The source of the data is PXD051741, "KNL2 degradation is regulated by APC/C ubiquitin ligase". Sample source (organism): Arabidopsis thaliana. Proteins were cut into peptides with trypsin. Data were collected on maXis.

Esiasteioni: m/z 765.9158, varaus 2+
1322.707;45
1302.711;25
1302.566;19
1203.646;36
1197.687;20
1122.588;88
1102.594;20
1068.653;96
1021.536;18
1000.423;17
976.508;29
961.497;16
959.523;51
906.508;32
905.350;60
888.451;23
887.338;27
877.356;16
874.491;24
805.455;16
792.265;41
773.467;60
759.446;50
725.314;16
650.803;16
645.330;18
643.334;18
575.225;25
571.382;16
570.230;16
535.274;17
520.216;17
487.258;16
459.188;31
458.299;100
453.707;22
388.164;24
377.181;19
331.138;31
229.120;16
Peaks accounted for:
874.491 → y8
1102.594 → y10
1203.646 → y11
1302.711 → y12
229.120 → b2
Leading candidate: EVVTDLDIAEIVSK
Match confidence: 90%
Modifications: none
Chemical formula: C67H115N15O25
Intensity explained: 10%
Bonds covered: 4 of 13
Order not fixed by the main ion series: E1-V2, D5-L6, D7-K14